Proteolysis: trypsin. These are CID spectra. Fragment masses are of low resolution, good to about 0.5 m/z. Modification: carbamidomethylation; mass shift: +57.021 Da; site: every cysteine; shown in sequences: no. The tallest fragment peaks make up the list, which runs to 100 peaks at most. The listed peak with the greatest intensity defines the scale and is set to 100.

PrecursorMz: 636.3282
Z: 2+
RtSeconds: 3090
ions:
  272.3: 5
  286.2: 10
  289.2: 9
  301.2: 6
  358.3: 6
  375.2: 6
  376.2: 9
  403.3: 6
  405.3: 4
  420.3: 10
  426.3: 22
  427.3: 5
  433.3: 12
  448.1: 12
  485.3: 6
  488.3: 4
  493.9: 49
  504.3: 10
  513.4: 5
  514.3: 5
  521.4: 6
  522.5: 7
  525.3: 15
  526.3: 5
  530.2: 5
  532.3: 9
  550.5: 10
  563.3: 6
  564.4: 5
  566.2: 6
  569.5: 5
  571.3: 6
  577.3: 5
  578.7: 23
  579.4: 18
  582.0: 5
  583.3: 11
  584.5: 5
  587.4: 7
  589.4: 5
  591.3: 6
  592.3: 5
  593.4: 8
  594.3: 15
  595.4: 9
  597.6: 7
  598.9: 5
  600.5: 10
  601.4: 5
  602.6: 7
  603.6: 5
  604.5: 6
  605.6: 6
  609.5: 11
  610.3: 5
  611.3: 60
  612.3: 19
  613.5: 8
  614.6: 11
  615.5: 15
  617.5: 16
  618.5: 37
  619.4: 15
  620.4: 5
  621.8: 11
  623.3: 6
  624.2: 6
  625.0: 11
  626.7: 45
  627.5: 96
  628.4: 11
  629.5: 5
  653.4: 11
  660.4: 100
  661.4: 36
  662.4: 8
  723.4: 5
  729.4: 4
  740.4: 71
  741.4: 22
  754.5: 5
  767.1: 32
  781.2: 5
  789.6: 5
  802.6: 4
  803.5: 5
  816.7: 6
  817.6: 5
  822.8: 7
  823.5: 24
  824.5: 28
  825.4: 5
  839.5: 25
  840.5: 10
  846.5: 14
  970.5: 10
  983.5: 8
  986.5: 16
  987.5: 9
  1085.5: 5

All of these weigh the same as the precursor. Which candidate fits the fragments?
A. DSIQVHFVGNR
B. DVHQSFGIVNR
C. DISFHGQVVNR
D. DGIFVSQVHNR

Which one? D, DGIFVSQVHNR. Count of matched b and y ions: 5 for A, 3 for B, 7 for C and 17 for D.

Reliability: 99%
Identified fragments: 286.2 is b(3), 289.2 is y(2), 405.3 is a(4), 420.3 is y(7)^2, 426.3 is y(3), 427.3 is y(3)+i, 433.3 is b(4), 493.9 is y(8)^2, 504.3 is a(5), 514.3 is b(5)-H2O, 525.3 is y(4), 526.3 is y(4)+i, 532.3 is b(5), 550.5 is y(9)^2, 591.3 is a(6), 627.5 is precursor-H2O^2, 653.4 is y(5), 723.4 is y(6)-NH3, 729.4 is b(7)-H2O, 740.4 is y(6), 741.4 is y(6)+i, 839.5 is y(7), 840.5 is y(7)+i, 846.5 is b(8), 983.5 is b(9), 986.5 is y(8), 987.5 is y(8)+i